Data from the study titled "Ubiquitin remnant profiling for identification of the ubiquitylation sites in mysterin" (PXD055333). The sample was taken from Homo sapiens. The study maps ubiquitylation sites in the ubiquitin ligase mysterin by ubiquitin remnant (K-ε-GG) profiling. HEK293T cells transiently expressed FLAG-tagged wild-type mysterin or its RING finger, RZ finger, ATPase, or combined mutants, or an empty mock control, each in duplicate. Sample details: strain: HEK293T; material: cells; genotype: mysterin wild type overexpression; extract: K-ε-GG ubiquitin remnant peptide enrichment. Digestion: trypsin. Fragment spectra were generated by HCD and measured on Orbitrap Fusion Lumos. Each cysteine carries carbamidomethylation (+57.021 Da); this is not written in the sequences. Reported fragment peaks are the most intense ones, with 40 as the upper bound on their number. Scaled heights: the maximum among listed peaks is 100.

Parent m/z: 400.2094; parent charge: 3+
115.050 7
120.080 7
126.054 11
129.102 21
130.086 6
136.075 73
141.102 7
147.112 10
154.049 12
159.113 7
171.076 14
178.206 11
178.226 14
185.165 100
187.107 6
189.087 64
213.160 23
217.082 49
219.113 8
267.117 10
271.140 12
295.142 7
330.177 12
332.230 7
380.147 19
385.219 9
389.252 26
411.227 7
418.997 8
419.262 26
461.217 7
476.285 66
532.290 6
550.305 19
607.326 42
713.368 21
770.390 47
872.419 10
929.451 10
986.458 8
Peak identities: 147.112 y1+ +K; 389.252 y2+ +K(gg); 476.285 y3+ +S; 607.326 y4+ +M; 770.390 y5+ +Y; 986.458 y7+ +SE; 213.160 b2+ +LV; 129.102 y1-H2O+; 130.086 y1-NH3+; 411.227 b4-H2O+; 185.165 a2+; 159.113 VS-CO internal; 187.107 VS internal; 189.087 SE-CO internal; 217.082 SE internal; 330.177 SK(gg) internal; 380.147 SEY internal; 461.217 MSK(gg) internal; 136.075 Y immonium
Top hit: LVSEYMSK(gg)K - almost certain
PTMs: a diglycine remnant of ubiquitin on K8
Chemical formula: C52H87N13O17S
Monoisotopic mass: 1197.6064 Da
Precursor mass error: +0.0 ppm
Share of listed intensity explained: 71%
Bonds covered: 6 of 8
From protein: Alcohol dehydrogenase class-3 (ADH5, P11766)
Stretches of unproven order: L1-V2, S3-E4